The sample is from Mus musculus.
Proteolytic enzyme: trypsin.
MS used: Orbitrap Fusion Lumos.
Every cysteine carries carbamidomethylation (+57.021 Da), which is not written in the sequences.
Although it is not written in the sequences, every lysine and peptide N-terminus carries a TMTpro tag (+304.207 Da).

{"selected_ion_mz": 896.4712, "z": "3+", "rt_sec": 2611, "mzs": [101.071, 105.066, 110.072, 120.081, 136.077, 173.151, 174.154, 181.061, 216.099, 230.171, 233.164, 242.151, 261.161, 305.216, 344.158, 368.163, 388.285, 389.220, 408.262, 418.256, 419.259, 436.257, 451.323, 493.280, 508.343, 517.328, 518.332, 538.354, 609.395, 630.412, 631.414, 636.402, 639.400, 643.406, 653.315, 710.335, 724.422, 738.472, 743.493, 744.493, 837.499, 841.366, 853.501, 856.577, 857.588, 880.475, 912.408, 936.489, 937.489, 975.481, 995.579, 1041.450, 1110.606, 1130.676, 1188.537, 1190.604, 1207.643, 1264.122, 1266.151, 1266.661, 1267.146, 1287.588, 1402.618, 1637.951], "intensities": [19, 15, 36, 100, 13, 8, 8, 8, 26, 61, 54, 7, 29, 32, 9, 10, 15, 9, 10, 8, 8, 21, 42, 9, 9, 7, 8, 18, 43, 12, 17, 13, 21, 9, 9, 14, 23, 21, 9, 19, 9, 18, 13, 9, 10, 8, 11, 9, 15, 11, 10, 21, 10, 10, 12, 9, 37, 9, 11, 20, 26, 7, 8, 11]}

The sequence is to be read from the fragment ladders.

Precursor: m/z 896.4712; charge: 3+; neutral mass: 2686.392 Da.

y series, C-terminal end first, starting from the mass of water plus a proton (19.018):
y1 451.323: +432.305 = K(+304.21)
y2 538.354: +87.031 = S
y3 639.400: +101.046 = T
y4 738.472: +99.072 = V
y5 853.501: +115.029 = D
Last y ion to whole peptide (MH+): 1833.90 = a gap (residues unknown)

Stepping through the b ions from the N-terminus, beginning from a proton (1.007):
b1 436.257: +435.250 = M with the terminal +304.21
b2 493.280: +57.023 = G
b3 653.315: +160.035 = C(+57.02)
b4 710.335: +57.020 = G
b5 841.366: +131.031 = M
b6 912.408: +71.042 = A
b7 1041.450: +129.042 = E
b8 1188.537: +147.087 = F
b9 1287.588: +99.051 = V
b10 1402.618: +115.030 = D

From b 1402.618, y 853.501 and the neutral mass: 432.29 = K(+304.21)

Peptide match MGCGMAEFVDKDVTSK; calc. mass 2686.395 Da.

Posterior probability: 0.90
Assigned peaks: {"imm. F": 120.081, "tag ion": 305.216, "a1": 408.262, "y5-18^2+": 418.256, "b1": 436.257, "y1": 451.323, "b2": 493.280, "y2": 538.354, "y3": 639.400, "y6^2+": 643.406, "b3": 653.315, "b4": 710.335, "y4": 738.472, "b5": 841.366, "y5": 853.501, "b6": 912.408, "b12^2+": 975.481, "b7": 1041.450, "b8": 1188.537, "b9": 1287.588, "b10": 1402.618}